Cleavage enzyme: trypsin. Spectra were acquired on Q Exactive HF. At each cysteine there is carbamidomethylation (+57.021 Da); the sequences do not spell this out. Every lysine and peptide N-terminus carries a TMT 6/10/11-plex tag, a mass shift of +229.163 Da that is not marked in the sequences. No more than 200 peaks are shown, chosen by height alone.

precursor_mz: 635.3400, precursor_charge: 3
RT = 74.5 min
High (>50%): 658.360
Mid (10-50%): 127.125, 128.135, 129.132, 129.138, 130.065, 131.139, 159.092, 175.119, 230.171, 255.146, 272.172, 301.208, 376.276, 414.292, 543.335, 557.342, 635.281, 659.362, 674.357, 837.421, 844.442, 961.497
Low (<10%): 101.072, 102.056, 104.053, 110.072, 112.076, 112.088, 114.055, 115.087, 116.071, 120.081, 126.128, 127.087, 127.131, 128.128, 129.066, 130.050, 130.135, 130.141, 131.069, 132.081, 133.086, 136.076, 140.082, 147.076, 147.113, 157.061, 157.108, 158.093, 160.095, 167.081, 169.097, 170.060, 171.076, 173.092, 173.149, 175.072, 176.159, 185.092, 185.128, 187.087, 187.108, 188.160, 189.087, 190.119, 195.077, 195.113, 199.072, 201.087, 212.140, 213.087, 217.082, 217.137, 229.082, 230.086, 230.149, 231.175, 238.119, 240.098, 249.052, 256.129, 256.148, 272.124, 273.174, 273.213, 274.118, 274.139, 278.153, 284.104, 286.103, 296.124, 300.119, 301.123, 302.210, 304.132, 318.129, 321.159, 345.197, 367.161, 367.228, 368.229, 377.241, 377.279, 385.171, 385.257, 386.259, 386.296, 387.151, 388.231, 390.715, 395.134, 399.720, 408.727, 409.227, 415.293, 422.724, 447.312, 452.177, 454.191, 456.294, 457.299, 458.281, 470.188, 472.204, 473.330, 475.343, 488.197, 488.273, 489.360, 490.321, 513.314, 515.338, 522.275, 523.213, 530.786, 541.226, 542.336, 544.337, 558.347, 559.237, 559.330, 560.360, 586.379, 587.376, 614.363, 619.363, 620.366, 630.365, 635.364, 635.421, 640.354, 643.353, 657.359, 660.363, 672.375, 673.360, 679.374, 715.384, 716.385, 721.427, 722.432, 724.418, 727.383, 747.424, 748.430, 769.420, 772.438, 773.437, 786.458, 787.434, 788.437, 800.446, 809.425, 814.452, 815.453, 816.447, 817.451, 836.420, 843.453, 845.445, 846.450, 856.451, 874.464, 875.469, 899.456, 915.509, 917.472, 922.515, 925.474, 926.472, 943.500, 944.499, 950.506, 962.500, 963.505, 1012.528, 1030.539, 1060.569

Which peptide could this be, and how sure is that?
ALEDWVSSETTALPR (confidence 0.99)

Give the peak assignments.
175.119 y1; 272.172 y2; 385.257 y3; 456.294 y4; 557.342 y5; 787.434 y7; 874.464 y8; 961.497 y9; 1060.569 y10; 530.786 y10++; 301.208 b1; 414.292 b2; 543.335 b3; 658.360 b4; 844.442 b5; 1030.539 b7; 157.108 y1-H2O; 158.093 y1-NH3; 255.146 y2-NH3; 368.229 y3-NH3; 769.420 y7-H2O; 856.451 y8-H2O; 522.275 y10-NH3++; 640.354 b4-H2O; 1012.528 b7-H2O; 273.213 a1; 386.296 a2; 515.338 a3; 630.365 a4; 816.447 a5; 147.076 int. SS-CO; 157.061 int. SS-H2O; 169.097 int. VS-H2O; 173.092 int. TA; 175.072 int. SS; 185.128 int. AL; 187.108 int. VS; 189.087 int. SE-CO; 199.072 int. SE-H2O; 217.082 int. SE; 256.129 int. VSS-H2O; 274.139 int. VSS; 300.119 int. SET-H2O; 318.129 int. SET; 102.056 immonium E; 112.088 immonium R-NH3; 159.092 immonium W; 230.171 cleaved tag; 126.128 reporter ion; 127.125 reporter ion; 127.131 reporter ion; 128.128 reporter ion; 128.135 reporter ion; 129.132 reporter ion; 129.138 reporter ion; 130.135 reporter ion; 130.141 reporter ion; 131.139 reporter ion; 160.095 immonium W 13C; 231.175 cleaved tag 13C; 256.148 y2-NH3 13C; 273.174 y2 13C; 301.123 int. SET-H2O 13C; 302.210 b1 13C; 386.259 y3 13C; 415.293 b2 13C; 457.299 y4 13C; 544.337 b3 13C; 558.347 y5 13C; 659.362 b4 13C; 660.363 b4 13C2; 788.437 y7 13C; 817.451 a5 13C; 845.445 b5 13C; 846.450 b5 13C2; 875.469 y8 13C; 962.500 y9 13C; 963.505 y9 13C2

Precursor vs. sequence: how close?
Theory gives m/z 635.3369; the error is then +4.8 ppm.

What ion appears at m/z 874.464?
m/z 874.464, ion y8, the last 8 residues (SETTALPR), charge 1+.

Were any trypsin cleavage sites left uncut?
Count: 0.

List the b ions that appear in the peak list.
b1, b2, b3, b4, b5 and b7.